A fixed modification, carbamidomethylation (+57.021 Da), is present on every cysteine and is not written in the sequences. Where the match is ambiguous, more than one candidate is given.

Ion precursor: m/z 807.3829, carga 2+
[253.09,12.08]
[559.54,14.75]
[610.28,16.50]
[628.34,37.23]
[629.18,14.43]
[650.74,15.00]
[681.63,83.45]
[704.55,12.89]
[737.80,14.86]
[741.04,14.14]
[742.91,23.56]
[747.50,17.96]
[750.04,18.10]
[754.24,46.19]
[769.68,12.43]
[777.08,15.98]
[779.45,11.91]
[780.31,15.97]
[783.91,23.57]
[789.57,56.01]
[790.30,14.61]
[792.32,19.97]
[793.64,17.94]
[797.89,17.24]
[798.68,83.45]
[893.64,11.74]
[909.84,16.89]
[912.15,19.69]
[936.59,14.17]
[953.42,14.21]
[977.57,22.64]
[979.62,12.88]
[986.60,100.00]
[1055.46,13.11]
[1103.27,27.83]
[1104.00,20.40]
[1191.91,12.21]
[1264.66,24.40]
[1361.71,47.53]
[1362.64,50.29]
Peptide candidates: {"DHPYDPSQDSILAR": "90%"}
Modified residues: none; Error: +1.9 ppm; Bonds covered: 5 of 13; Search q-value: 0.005; From protein: V-type proton ATPase subunit F (KP509_02G010300, A0A8T2VAK4); Position in protein: 95-108; Species: Ceratopteris richardii; Neutral mass: 1612.751 Da
Ion assignments:
b2 253.09
y5 559.54
b5-H2O 610.28
b5 628.34
b5+i 629.18
y12^2 681.63
y13-H2O^2 741.04
y13^2 750.04
prec-H2O^2 798.68
y9 986.60
b9 1055.46
y11 1264.66
y12 1361.71
y12+i 1362.64

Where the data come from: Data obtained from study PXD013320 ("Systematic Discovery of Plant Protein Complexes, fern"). The specimen is from Ceratopteris richardii. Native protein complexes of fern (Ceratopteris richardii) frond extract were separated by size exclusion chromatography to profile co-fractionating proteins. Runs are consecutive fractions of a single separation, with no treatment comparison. Conditions of this sample: run type: fraction series; material: frond extract; extract: native extract, size exclusion chromatography. The digest was prepared with trypsin. MS/MS acquired on Orbitrap Fusion. Fragments were measured at unit resolution, so match them within 0.5 m/z.